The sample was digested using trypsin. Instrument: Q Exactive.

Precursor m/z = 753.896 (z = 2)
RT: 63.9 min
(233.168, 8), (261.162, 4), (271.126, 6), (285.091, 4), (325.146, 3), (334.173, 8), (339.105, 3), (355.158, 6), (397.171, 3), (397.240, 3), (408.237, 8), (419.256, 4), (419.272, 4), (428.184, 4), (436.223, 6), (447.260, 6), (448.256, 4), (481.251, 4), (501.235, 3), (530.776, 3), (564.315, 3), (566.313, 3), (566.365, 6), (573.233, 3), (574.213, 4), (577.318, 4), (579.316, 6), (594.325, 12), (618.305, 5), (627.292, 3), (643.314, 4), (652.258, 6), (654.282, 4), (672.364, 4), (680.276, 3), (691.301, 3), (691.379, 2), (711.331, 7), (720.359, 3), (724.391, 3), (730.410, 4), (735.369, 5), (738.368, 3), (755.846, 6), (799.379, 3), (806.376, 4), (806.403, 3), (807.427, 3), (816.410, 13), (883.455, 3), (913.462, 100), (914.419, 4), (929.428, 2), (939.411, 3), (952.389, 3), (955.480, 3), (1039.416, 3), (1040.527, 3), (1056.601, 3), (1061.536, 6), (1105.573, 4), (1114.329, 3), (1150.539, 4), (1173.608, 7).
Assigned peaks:
m/z 816.410: y7
m/z 913.462: y8
m/z 530.776: y9 2+
m/z 1173.608: y10
m/z 334.173: b3
m/z 447.260: b4
m/z 594.325: b5
m/z 691.379: b6
m/z 799.379: y7-NH3
m/z 397.171: internal PPSD
Call: SVFIFPPSDEQLK [65%]; alternatively another sequence or form [35%]
Observed mass: 1505.777 Da